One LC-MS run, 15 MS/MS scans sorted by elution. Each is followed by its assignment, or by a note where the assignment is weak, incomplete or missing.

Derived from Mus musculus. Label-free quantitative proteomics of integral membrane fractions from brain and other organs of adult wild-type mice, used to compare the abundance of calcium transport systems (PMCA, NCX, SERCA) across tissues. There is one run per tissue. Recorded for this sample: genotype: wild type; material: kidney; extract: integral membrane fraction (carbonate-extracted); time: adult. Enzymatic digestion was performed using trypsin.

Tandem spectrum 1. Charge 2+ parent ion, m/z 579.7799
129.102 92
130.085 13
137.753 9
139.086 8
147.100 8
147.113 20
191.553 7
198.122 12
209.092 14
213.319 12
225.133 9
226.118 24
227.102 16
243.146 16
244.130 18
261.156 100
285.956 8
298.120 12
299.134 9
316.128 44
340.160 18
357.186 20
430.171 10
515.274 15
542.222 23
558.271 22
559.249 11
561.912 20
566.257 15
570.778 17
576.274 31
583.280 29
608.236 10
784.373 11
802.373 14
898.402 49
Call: KNNPEPW[Dioxidation]NK
Est. probability: 90%
Next best: none
Elemental formula: C50H75N15O17 | Theoretical neutral mass: 1157.5465 Da | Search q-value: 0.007 | Species: Mus musculus
Assigned peaks:
129.102 92 y1-H2O
130.085 13 y1-NH3
137.753 9 unassigned
139.086 8 unassigned
147.100 8 unassigned
147.113 20 y1
191.553 7 unassigned
198.122 12 unassigned
209.092 14 int. PE-H2O
213.319 12 unassigned
225.133 9 b2-H2O
226.118 24 b2-NH3
227.102 16 int. PE
243.146 16 b2
244.130 18 y2-NH3
261.156 100 y2
285.956 8 unassigned
298.120 12 unassigned
299.134 9 unassigned
316.128 44 int. PW[Dioxidation]
340.160 18 b3-NH3
357.186 20 b3
430.171 10 int. PW[Dioxidation]N
515.274 15 unassigned
542.222 23 int. PEPW[Dioxidation]
558.271 22 unassigned
559.249 11 y4-NH3
561.912 20 unassigned
566.257 15 b5-NH3
570.778 17 prec-H2O++
576.274 31 y4
583.280 29 b5
608.236 10 unassigned
784.373 11 y6-H2O
802.373 14 y6
898.402 49 b7

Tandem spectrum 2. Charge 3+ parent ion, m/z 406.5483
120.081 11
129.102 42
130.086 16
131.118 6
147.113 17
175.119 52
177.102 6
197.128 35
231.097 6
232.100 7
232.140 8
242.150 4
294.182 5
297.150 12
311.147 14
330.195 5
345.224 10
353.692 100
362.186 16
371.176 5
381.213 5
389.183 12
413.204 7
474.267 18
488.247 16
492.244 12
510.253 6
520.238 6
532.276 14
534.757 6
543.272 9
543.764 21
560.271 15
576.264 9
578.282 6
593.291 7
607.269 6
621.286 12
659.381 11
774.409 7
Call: IQSNDGKELGR as its M+1 isotope
Est. probability: 99%
Next best: none
Elemental formula: C49H85N17O19 | Theoretical neutral mass: 1215.6208 Da | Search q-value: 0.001 | Species: Mus musculus
Assigned peaks:
120.081 11 unassigned
129.102 42 unassigned
130.086 16 unassigned
131.118 6 unassigned
147.113 17 unassigned
175.119 52 y1
177.102 6 unassigned
197.128 35 unassigned
231.097 6 unassigned
232.100 7 unassigned
232.140 8 y2
242.150 4 b2
294.182 5 unassigned
297.150 12 unassigned
311.147 14 unassigned
330.195 5 y6++
345.224 10 y3
353.692 100 unassigned
362.186 16 unassigned
371.176 5 unassigned
381.213 5 unassigned
389.183 12 unassigned
413.204 7 unassigned
474.267 18 y4
488.247 16 y9++
492.244 12 unassigned
510.253 6 unassigned
520.238 6 unassigned
532.276 14 unassigned
534.757 6 unassigned
543.272 9 y10-H2O++
543.764 21 y10-NH3++
560.271 15 unassigned
576.264 9 unassigned
578.282 6 unassigned
593.291 7 unassigned
607.269 6 unassigned
621.286 12 unassigned
659.381 11 y6
774.409 7 y7

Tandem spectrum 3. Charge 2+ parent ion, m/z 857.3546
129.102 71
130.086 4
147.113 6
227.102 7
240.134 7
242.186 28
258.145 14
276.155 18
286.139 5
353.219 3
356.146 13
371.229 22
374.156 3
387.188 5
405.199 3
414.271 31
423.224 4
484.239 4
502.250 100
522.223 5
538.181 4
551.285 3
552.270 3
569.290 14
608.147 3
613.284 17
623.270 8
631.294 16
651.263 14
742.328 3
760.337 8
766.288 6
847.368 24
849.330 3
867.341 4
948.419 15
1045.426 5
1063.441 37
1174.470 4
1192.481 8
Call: LKEC[Trioxidation]EDTSEEPEEK
Est. probability: 90%
Next best: none
Elemental formula: C67H108N16O34S | Theoretical neutral mass: 1712.6935 Da | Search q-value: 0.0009 | Species: Mus musculus
Assigned peaks:
129.102 71 y1-H2O
130.086 4 y1-NH3
147.113 6 y1
227.102 7 int. EP
240.134 7 unassigned
242.186 28 b2
258.145 14 y2-H2O
276.155 18 y2
286.139 5 unassigned
353.219 3 b3-H2O
356.146 13 int. EEP
371.229 22 b3
374.156 3 unassigned
387.188 5 y3-H2O
405.199 3 y3
414.271 31 unassigned
423.224 4 unassigned
484.239 4 y4-H2O
502.250 100 y4
522.223 5 b4
538.181 4 int. KEC[Trioxidation]E
551.285 3 unassigned
552.270 3 unassigned
569.290 14 unassigned
608.147 3 unassigned
613.284 17 y5-H2O
623.270 8 a5
631.294 16 y5
651.263 14 b5
742.328 3 y6-H2O
760.337 8 y6
766.288 6 b6
847.368 24 y7
849.330 3 b7-H2O
867.341 4 b7
948.419 15 y8
1045.426 5 y9-H2O
1063.441 37 y9
1174.470 4 y10-H2O
1192.481 8 y10

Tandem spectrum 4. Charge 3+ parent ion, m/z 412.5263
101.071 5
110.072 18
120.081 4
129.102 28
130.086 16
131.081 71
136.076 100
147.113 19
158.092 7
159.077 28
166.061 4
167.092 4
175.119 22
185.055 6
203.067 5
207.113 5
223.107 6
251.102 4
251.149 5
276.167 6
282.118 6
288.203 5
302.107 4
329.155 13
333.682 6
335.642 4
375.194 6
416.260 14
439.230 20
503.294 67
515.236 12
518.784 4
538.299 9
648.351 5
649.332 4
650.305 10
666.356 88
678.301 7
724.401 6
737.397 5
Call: DDSH[Carbamidomethyl]SVVYTR
Est. probability: 45%
Next best: [Carbamidomethyl]-DDSHSVVYTR 10%; DD[Carbamidomethyl]SHSVVYTR 10%; D[Carbamidomethyl]DSHSVVYTR 10%; something else 25%
Too few site-determining ions to place the modification firmly.
Assigned peaks under the best match:
101.071 5 unassigned
110.072 18 imm H
120.081 4 unassigned
129.102 28 unassigned
130.086 16 unassigned
131.081 71 unassigned
136.076 100 imm Y
147.113 19 unassigned
158.092 7 y1-NH3
159.077 28 unassigned
166.061 4 unassigned
167.092 4 unassigned
175.119 22 y1
185.055 6 unassigned
203.067 5 a2
207.113 5 unassigned
223.107 6 unassigned
251.102 4 unassigned
251.149 5 unassigned
276.167 6 y2
282.118 6 unassigned
288.203 5 unassigned
302.107 4 unassigned
329.155 13 unassigned
333.682 6 unassigned
335.642 4 unassigned
375.194 6 unassigned
416.260 14 unassigned
439.230 20 y3
503.294 67 unassigned
515.236 12 unassigned
518.784 4 unassigned
538.299 9 y4
648.351 5 unassigned
649.332 4 unassigned
650.305 10 unassigned
666.356 88 unassigned
678.301 7 unassigned
724.401 6 y6
737.397 5 unassigned

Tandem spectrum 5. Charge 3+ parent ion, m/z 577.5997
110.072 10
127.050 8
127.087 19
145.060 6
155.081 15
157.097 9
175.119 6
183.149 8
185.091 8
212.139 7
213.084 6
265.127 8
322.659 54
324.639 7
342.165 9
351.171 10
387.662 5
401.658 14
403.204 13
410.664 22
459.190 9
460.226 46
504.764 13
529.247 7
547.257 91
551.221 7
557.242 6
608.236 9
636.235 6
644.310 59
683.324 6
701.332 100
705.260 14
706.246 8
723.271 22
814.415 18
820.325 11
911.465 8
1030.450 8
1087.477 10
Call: N[Deamidated]GPDNHSPPLGPSGGNGR
Est. probability: 90%
Next best: NGPDN[Deamidated]HSPPLGPSGGNGR 5%
Too few site-determining ions to place the modification firmly.
Elemental formula: C70H107N25O27 | Theoretical neutral mass: 1729.7768 Da | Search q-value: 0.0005 | Species: Mus musculus
Assigned peaks under the best match:
110.072 10 imm H
127.050 8 unassigned
127.087 19 int. GP-CO
145.060 6 a2
155.081 15 int. GP
157.097 9 int. SP-CO
175.119 6 y1
183.149 8 unassigned
185.091 8 int. SP
212.139 7 unassigned
213.084 6 unassigned
265.127 8 y6-H2O++
322.659 54 y7++
324.639 7 unassigned
342.165 9 y8-H2O++
351.171 10 y8++
387.662 5 unassigned
401.658 14 b8-H2O++
403.204 13 y4
410.664 22 b8++
459.190 9 b9++
460.226 46 y5
504.764 13 y11++
529.247 7 y6-H2O
547.257 91 y6
551.221 7 int. PDNHS
557.242 6 unassigned
608.236 9 unassigned
636.235 6 b6
644.310 59 y7
683.324 6 y8-H2O
701.332 100 y8
705.260 14 b7-H2O
706.246 8 b7-NH3
723.271 22 b7
814.415 18 y9
820.325 11 b8
911.465 8 y10
1030.450 8 b10
1087.477 10 b11

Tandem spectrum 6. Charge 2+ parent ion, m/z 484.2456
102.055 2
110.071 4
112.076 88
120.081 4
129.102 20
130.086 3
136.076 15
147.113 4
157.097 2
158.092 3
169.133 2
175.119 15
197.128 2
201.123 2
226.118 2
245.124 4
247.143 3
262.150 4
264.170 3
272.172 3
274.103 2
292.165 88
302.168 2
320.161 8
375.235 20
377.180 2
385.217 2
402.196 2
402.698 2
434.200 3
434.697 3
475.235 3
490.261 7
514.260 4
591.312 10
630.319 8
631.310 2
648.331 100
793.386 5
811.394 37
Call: [Formyl]-KYGTDLSR
Est. probability: 70%
Next best: K[Formyl]YGTDLSR 15%
Too few site-determining ions to place the modification firmly.
Species: Mus musculus
Assigned peaks under the best match:
102.055 2 unassigned
110.071 4 unassigned
112.076 88 unassigned
120.081 4 unassigned
129.102 20 a1
130.086 3 unassigned
136.076 15 imm Y
147.113 4 unassigned
157.097 2 b1
158.092 3 y1-NH3
169.133 2 unassigned
175.119 15 y1
197.128 2 unassigned
201.123 2 int. LS
226.118 2 unassigned
245.124 4 y2-NH3
247.143 3 unassigned
262.150 4 y2
264.170 3 unassigned
272.172 3 unassigned
274.103 2 int. GTD
292.165 88 a2
302.168 2 unassigned
320.161 8 b2
375.235 20 y3
377.180 2 b3
385.217 2 unassigned
402.196 2 unassigned
402.698 2 unassigned
434.200 3 unassigned
434.697 3 unassigned
475.235 3 prec-H2O++
490.261 7 y4
514.260 4 unassigned
591.312 10 y5
630.319 8 y6-H2O
631.310 2 y6-NH3
648.331 100 y6
793.386 5 unassigned
811.394 37 y7

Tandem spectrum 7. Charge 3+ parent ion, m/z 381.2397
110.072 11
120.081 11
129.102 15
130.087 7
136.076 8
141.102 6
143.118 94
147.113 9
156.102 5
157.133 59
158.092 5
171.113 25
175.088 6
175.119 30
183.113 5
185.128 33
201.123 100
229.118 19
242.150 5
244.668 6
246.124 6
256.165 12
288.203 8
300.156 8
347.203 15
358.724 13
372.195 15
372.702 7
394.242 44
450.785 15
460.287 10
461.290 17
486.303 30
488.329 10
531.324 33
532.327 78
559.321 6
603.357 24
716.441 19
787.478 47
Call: GLAIALDK[Carbamidomethyl]KR
Est. probability: 40%
Next best: GLAIALDKK[Carbamidomethyl]R 35%; something else 25%
Too few site-determining ions to place the modification firmly.
Assigned peaks under the best match:
110.072 11 unassigned
120.081 11 unassigned
129.102 15 unassigned
130.087 7 unassigned
136.076 8 unassigned
141.102 6 unassigned
143.118 94 a2
147.113 9 unassigned
156.102 5 unassigned
157.133 59 int. LA-CO
158.092 5 y1-NH3
171.113 25 b2
175.088 6 unassigned
175.119 30 y1
183.113 5 unassigned
185.128 33 int. LA
201.123 100 int. LD-CO
229.118 19 int. LD
242.150 5 b3
244.668 6 y3++
246.124 6 unassigned
256.165 12 int. AIA
288.203 8 unassigned
300.156 8 int. ALD
347.203 15 unassigned
358.724 13 y5++
372.195 15 unassigned
372.702 7 unassigned
394.242 44 y6++
450.785 15 y7++
460.287 10 unassigned
461.290 17 unassigned
486.303 30 y8++
488.329 10 y3
531.324 33 unassigned
532.327 78 unassigned
559.321 6 unassigned
603.357 24 y4
716.441 19 y5
787.478 47 y6

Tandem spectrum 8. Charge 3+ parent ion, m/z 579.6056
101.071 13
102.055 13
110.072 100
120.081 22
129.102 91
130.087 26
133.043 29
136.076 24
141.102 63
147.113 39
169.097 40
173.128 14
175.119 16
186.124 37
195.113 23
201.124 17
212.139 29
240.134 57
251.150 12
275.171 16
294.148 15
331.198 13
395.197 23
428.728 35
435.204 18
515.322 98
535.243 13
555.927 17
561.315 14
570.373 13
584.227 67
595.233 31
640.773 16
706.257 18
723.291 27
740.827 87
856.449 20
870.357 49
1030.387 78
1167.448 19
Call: AK[Carbamidomethyl]SLLHC[Carbamidomethyl]FQC[Carbamidomethyl]C[Carbamidomethyl]GAK
Est. probability: 60%
Next best: [Carbamidomethyl]-AKSLLHC[Carbamidomethyl]FQC[Carbamidomethyl]C[Carbamidomethyl]GAK 10%; something else 30%
Too few site-determining ions to place the modification firmly.
Assigned peaks under the best match:
101.071 13 imm Q
102.055 13 unassigned
110.072 100 imm H
120.081 22 b2-H2O++
129.102 91 y1-H2O
130.087 26 y1-NH3
133.043 29 imm C(cam)
136.076 24 unassigned
141.102 63 unassigned
147.113 39 y1
169.097 40 unassigned
173.128 14 unassigned
175.119 16 unassigned
186.124 37 unassigned
195.113 23 unassigned
201.124 17 y2-NH3
212.139 29 unassigned
240.134 57 b2-NH3
251.150 12 int. LH
275.171 16 y3
294.148 15 unassigned
331.198 13 unassigned
395.197 23 unassigned
428.728 35 unassigned
435.204 18 y4
515.322 98 unassigned
535.243 13 unassigned
555.927 17 y13+++
561.315 14 unassigned
570.373 13 unassigned
584.227 67 y9++
595.233 31 y5
640.773 16 y10++
706.257 18 unassigned
723.291 27 y6
740.827 87 y12++
856.449 20 unassigned
870.357 49 y7
1030.387 78 y8
1167.448 19 y9

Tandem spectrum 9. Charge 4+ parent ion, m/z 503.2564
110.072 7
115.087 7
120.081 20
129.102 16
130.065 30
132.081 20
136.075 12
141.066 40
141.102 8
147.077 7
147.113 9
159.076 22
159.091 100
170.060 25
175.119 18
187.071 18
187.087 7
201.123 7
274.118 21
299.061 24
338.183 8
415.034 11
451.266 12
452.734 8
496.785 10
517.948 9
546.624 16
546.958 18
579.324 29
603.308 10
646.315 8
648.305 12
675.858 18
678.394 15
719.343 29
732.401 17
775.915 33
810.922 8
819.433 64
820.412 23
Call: ADWSSLSRDEK[Carbamidomethyl]VQLYR
Est. probability: 50%
Next best: ADWSSLSRDE[Carbamidomethyl]KVQLYR 15%; ADWSSLSRD[Carbamidomethyl]EKVQLYR 10%; something else 25%
Too few site-determining ions to place the modification firmly.
Assigned peaks under the best match:
110.072 7 unassigned
115.087 7 unassigned
120.081 20 unassigned
129.102 16 unassigned
130.065 30 unassigned
132.081 20 unassigned
136.075 12 imm Y
141.066 40 unassigned
141.102 8 unassigned
147.077 7 unassigned
147.113 9 unassigned
159.076 22 a2
159.091 100 imm W
170.060 25 unassigned
175.119 18 y1
187.071 18 b2
187.087 7 unassigned
201.123 7 int. SL
274.118 21 int. WS
299.061 24 unassigned
338.183 8 y2
415.034 11 unassigned
451.266 12 y3
452.734 8 unassigned
496.785 10 y7++
517.948 9 unassigned
546.624 16 y13+++
546.958 18 y13+++ 13C
579.324 29 y4
603.308 10 unassigned
646.315 8 unassigned
648.305 12 unassigned
675.858 18 y10++
678.394 15 y5
719.343 29 unassigned
732.401 17 y11++
775.915 33 y12++
810.922 8 y13-NH3++
819.433 64 y13++
820.412 23 unassigned

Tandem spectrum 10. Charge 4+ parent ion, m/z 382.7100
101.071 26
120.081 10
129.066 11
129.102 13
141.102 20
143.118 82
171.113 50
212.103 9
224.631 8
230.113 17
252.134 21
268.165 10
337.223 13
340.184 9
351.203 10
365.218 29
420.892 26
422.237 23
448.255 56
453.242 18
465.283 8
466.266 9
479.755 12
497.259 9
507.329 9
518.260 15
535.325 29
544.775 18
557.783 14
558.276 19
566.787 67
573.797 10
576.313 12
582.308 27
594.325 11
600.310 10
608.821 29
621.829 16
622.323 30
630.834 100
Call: no reliable match

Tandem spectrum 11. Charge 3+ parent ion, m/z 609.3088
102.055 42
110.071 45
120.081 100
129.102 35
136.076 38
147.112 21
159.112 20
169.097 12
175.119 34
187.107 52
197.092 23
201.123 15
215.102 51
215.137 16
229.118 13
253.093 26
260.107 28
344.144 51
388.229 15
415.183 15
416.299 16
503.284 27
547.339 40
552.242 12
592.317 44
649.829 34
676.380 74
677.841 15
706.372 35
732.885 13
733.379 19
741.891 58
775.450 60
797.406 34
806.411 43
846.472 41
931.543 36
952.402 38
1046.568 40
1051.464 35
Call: [Formyl]-SVEALDHDGVVEMIRK
Est. probability: 85%
Next best: something else 15%
Elemental formula: C77H128N22O27S | Theoretical neutral mass: 1824.9040 Da | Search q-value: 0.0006 | Species: Mus musculus
Assigned peaks:
102.055 42 imm E
110.071 45 imm H
120.081 100 unassigned
129.102 35 y1-H2O
136.076 38 unassigned
147.112 21 y1
159.112 20 unassigned
169.097 12 unassigned
175.119 34 unassigned
187.107 52 a2
197.092 23 b2-H2O
201.123 15 int. VE-CO
215.102 51 b2
215.137 16 unassigned
229.118 13 int. VE
253.093 26 int. DH
260.107 28 unassigned
344.144 51 b3
388.229 15 y6++
415.183 15 b4
416.299 16 y3
503.284 27 unassigned
547.339 40 y4
552.242 12 unassigned
592.317 44 y10++
649.829 34 y11++
676.380 74 y5
677.841 15 unassigned
706.372 35 y12++
732.885 13 y13-H2O++
733.379 19 y13-NH3++
741.891 58 y13++
775.450 60 y6
797.406 34 y14-H2O++
806.411 43 y14++
846.472 41 unassigned
931.543 36 y8
952.402 38 b9
1046.568 40 y9
1051.464 35 b10

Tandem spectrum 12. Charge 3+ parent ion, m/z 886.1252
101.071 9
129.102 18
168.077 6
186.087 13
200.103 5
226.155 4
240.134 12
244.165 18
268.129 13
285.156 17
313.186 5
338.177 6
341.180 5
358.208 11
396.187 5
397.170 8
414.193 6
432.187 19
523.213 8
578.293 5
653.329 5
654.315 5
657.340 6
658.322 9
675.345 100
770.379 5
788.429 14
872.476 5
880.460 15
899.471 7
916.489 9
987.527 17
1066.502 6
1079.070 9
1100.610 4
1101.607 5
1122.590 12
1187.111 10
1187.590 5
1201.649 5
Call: QGVESGLQN[Deamidated]GLKQDTLAQIPGYNPK
Est. probability: 75%
Next best: QGVESGLQNGLKQ[Deamidated]DTLAQIPGYNPK 15%; QGVESGLQ[Deamidated]NGLKQDTLAQIPGYNPK 5%
Too few site-determining ions to place the modification firmly.
Species: Mus musculus
Assigned peaks under the best match:
101.071 9 a1
129.102 18 y1-H2O
168.077 6 b2-H2O
186.087 13 b2
200.103 5 int. AQ
226.155 4 y2-H2O
240.134 12 unassigned
244.165 18 y2
268.129 13 b3-NH3
285.156 17 b3
313.186 5 int. LAQ
338.177 6 y6++
341.180 5 y3-NH3
358.208 11 y3
396.187 5 b4-H2O
397.170 8 b4-NH3
414.193 6 unassigned
432.187 19 int. PGYN
523.213 8 unassigned
578.293 5 y5
653.329 5 b7-H2O
654.315 5 b7-NH3
657.340 6 unassigned
658.322 9 y6-NH3
675.345 100 y6
770.379 5 unassigned
788.429 14 y7
872.476 5 unassigned
880.460 15 unassigned
899.471 7 unassigned
916.489 9 y8
987.527 17 y9
1066.502 6 unassigned
1079.070 9 unassigned
1100.610 4 y10
1101.607 5 y10 13C
1122.590 12 unassigned
1187.111 10 unassigned
1187.590 5 unassigned
1201.649 5 y11

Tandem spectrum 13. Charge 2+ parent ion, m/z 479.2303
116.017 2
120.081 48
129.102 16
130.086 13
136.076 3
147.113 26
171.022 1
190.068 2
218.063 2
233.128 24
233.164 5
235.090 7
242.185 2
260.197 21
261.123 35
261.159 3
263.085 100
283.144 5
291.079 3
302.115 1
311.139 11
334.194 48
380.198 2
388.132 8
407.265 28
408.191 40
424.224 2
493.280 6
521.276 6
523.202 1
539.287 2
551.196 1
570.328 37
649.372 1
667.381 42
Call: C[Pyro-carbamidomethyl]FPYFLK
Est. probability: 75%
Next best: something else 25%
Assigned peaks:
116.017 2 a1
120.081 48 imm F
129.102 16 y1-H2O
130.086 13 y1-NH3
136.076 3 imm Y
147.113 26 y1
171.022 1 unassigned
190.068 2 unassigned
218.063 2 unassigned
233.128 24 int. PY-CO
233.164 5 int. FL-CO
235.090 7 unassigned
242.185 2 y2-H2O
260.197 21 y2
261.123 35 int. PY
261.159 3 int. FL
263.085 100 a2
283.144 5 int. YF-CO
291.079 3 b2
302.115 1 unassigned
311.139 11 int. YF
334.194 48 y5++
380.198 2 unassigned
388.132 8 b3
407.265 28 y3
408.191 40 int. FPY
424.224 2 int. YFL
493.280 6 unassigned
521.276 6 int. PYFL
523.202 1 a4
539.287 2 unassigned
551.196 1 b4
570.328 37 y4
649.372 1 unassigned
667.381 42 y5

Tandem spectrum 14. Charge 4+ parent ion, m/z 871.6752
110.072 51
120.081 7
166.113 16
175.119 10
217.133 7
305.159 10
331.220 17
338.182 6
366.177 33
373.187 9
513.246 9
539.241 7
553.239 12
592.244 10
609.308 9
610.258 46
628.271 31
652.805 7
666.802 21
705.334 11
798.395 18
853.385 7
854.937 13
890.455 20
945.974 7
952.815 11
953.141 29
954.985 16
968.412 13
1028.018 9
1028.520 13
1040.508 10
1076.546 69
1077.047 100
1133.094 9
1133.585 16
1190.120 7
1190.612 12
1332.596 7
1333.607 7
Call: [Formyl]-SLHFDPQDHNLPFQAISVEGMAIALDYDRR
Est. probability: 85%
Next best: something else 15%
Elemental formula: C154H231N43O48S | Theoretical neutral mass: 3482.6677 Da | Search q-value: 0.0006 | Species: Mus musculus
Assigned peaks:
110.072 51 imm H
120.081 7 imm F
166.113 16 y2++
175.119 10 y1
217.133 7 unassigned
305.159 10 y4++
331.220 17 y2
338.182 6 a3
366.177 33 b3
373.187 9 int. PFQ
513.246 9 b4
539.241 7 unassigned
553.239 12 b9++
592.244 10 int. PQDHN
609.308 9 y4
610.258 46 b10++
628.271 31 b5
652.805 7 unassigned
666.802 21 b11++
705.334 11 int. PQDHNL
798.395 18 y14++
853.385 7 b7
854.937 13 y15++
890.455 20 y16++
945.974 7 y17-NH3++
952.815 11 y25+++
953.141 29 unassigned
954.985 16 unassigned
968.412 13 b8
1028.018 9 y18++
1028.520 13 y18++ 13C
1040.508 10 unassigned
1076.546 69 y19++
1077.047 100 y19++ 13C
1133.094 9 y20++
1133.585 16 unassigned
1190.120 7 y21++
1190.612 12 y21++ 13C
1332.596 7 b11
1333.607 7 b11 13C

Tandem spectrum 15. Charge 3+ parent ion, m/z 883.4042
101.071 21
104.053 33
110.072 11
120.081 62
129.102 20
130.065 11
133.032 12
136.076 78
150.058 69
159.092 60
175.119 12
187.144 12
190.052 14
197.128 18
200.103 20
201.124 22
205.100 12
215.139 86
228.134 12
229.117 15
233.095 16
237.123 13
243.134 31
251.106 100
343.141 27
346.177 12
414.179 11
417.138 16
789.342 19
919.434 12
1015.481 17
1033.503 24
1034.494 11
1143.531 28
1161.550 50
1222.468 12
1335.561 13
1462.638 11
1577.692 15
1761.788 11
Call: EILGDRDSFQWDDLAQMTYLTM
Est. probability: 90%
Next best: none
Elemental formula: C116H174N28O39S2 | Theoretical neutral mass: 2647.1934 Da | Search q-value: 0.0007 | Species: Mus musculus
Assigned peaks:
101.071 21 imm Q
104.053 33 imm M
110.072 11 unassigned
120.081 62 imm F
129.102 20 unassigned
130.065 11 unassigned
133.032 12 unassigned
136.076 78 imm Y
150.058 69 y1
159.092 60 imm W
175.119 12 unassigned
187.144 12 unassigned
190.052 14 unassigned
197.128 18 unassigned
200.103 20 int. AQ
201.124 22 int. DL-CO
205.100 12 unassigned
215.139 86 a2
228.134 12 unassigned
229.117 15 int. DL
233.095 16 y2-H2O
237.123 13 unassigned
243.134 31 b2
251.106 100 y2
343.141 27 unassigned
346.177 12 y3-H2O
414.179 11 unassigned
417.138 16 int. WDD
789.342 19 b13++
919.434 12 unassigned
1015.481 17 b9-H2O
1033.503 24 b9
1034.494 11 unassigned
1143.531 28 b10-H2O
1161.550 50 b10
1222.468 12 unassigned
1335.561 13 unassigned
1462.638 11 b12
1577.692 15 b13
1761.788 11 b15